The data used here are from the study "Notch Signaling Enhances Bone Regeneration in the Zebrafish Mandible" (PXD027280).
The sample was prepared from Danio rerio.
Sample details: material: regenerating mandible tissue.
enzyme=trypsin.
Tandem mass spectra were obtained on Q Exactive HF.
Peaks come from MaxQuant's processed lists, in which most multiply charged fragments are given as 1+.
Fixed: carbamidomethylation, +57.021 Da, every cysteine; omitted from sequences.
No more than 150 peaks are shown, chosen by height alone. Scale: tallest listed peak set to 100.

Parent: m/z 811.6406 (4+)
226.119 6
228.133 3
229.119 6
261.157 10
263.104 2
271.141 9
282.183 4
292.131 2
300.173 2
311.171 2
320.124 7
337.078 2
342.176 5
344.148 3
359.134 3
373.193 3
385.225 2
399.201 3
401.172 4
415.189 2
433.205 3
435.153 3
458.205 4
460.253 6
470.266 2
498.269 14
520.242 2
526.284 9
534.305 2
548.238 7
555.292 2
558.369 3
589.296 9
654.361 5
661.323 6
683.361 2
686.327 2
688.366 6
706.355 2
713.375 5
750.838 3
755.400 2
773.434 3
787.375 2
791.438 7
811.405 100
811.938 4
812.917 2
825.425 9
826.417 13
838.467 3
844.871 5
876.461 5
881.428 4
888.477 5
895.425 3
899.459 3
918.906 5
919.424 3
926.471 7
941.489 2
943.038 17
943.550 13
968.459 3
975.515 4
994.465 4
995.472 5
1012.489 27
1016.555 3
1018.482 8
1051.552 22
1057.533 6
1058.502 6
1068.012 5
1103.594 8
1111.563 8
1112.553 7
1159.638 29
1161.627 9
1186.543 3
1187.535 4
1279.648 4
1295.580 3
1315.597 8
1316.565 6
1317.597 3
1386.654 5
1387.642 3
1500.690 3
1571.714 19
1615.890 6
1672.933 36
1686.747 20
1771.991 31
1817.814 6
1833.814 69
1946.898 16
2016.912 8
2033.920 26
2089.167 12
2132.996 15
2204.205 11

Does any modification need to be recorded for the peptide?
No, nothing to report.

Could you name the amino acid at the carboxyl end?
The residue is lysine (K).

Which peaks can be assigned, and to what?
228.133: int. AGV
229.119: int. VE
261.157: y2
263.104: int. FD
271.141: b3
342.176: b4
359.134: int. GDW
385.225: int. WVV
399.201: b5
458.205: int. VGDW
460.253: y4
498.269: b6
555.292: b7
589.296: y5
654.361: b8
688.366: y6
750.838: y13++
825.425: y7
826.417: b10
926.471: y8
995.472: b11-NH3
1012.489: b11
1058.502: y19-NH3++
1111.563: b12
1186.543: y10
1279.648: b14-H2O
1315.597: y11
1386.654: y12
1500.690: y13
1571.714: y14
1686.747: y15
1833.814: y16
1946.898: y17
2016.912: y18-NH3
2033.920: y18
2132.996: y19

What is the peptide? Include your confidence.
AAQAGVGVGDWVVSIFDANAEEMTHVEAQNK
Conf.: almost certain

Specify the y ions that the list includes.
y2, y4, y5, y6, y7, y8, y10, y11, y12, y13, y14, y15, y16, y17, y18 and y19.

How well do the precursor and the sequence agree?
Theoretical m/z 811.6398; mass error +0.9 ppm.

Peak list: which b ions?
b3, b4, b5, b6, b7, b8, b10, b11 and b12.

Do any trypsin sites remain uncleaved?
No site was missed.